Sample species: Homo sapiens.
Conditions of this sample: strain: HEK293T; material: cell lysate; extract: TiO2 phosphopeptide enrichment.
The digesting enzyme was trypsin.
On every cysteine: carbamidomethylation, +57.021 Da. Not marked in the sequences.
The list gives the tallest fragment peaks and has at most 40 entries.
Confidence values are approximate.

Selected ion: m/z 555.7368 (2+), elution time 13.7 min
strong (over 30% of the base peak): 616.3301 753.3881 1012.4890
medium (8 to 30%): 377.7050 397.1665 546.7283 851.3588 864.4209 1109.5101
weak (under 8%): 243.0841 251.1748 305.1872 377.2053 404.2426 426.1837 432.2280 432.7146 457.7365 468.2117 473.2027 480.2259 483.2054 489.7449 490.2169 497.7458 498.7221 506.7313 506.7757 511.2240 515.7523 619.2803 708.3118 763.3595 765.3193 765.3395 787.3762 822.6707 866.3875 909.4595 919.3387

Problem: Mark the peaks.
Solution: 305.1872: y3, 851.3588: y7, 426.1837: y7^2, 490.2169: y8^2, 397.1665: b3, 616.3301: y6-98, 753.3881: y7-98, 377.2053: y7-98^2, 243.0841: b2-17, 708.3118: b6-98, 765.3395: b7-98, 866.3875: b8-98, 546.7283: parent-18^2

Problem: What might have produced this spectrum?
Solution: MQHLS(ph)EGTK [95%]

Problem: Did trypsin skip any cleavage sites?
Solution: None were missed.

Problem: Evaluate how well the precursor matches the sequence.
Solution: Calculated m/z: 555.7361; error: +1.2 ppm.

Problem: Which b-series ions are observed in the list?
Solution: b3.